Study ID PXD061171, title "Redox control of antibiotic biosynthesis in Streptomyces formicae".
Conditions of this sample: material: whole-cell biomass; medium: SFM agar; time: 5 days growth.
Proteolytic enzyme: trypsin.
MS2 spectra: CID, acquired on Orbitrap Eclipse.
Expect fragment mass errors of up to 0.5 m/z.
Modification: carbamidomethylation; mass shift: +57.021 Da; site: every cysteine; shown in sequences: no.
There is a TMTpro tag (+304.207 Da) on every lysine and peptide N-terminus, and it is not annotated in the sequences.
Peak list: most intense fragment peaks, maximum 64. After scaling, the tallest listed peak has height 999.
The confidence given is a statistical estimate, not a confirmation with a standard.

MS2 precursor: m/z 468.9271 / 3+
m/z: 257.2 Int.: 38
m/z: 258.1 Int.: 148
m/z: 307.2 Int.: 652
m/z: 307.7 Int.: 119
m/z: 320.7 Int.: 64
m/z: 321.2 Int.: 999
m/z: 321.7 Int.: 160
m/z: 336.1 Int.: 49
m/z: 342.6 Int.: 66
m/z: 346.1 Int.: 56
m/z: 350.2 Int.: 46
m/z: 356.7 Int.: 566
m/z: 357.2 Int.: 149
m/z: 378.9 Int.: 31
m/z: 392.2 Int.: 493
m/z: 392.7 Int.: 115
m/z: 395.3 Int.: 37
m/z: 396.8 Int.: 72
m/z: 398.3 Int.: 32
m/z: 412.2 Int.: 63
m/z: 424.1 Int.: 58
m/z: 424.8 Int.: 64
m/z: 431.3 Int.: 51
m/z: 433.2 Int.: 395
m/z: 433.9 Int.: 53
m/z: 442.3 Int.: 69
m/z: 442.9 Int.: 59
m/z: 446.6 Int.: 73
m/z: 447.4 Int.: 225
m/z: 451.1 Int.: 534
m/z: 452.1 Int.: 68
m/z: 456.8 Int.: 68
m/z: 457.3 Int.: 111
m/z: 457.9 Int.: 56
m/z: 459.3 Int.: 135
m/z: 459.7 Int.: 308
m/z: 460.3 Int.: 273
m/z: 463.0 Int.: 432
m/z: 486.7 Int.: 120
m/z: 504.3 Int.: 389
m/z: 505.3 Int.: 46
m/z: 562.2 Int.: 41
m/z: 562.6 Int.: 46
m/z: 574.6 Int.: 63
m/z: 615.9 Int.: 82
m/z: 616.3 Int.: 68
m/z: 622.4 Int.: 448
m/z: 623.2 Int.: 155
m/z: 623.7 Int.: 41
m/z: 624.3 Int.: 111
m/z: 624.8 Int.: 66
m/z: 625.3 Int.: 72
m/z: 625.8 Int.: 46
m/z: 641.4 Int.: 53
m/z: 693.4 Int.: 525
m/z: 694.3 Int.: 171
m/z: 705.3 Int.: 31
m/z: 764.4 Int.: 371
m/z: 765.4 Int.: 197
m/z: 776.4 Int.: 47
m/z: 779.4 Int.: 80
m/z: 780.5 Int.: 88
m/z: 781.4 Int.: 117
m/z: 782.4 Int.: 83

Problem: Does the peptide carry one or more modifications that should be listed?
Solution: No, none.

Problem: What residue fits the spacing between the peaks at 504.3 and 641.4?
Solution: The step is 137.1; histidine (H) has residue mass 137.1 and matches it.

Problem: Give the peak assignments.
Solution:
y(4)	459.3
y(5)	622.4
y(6)	693.4
y(7)	764.4
y(8)^2	451.1
y(9)^2	486.7
b(1)	433.2
b(2)	504.3
b(3)	641.4
b(3)^2	321.2
b(4)^2	356.7
b(5)^2	392.2
b(9)^2	615.9
parent-H2O^3	463.0
b(2)+i	505.3
y(5)+i	623.2
y(6)+i	694.3
y(7)+i	765.4

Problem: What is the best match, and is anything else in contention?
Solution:
1. QAHAAYLNGR (confidence 99%)

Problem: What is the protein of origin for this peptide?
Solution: Pleiotropic regulatory protein (KY5_5874, A0A291QH10), residues 105 to 114.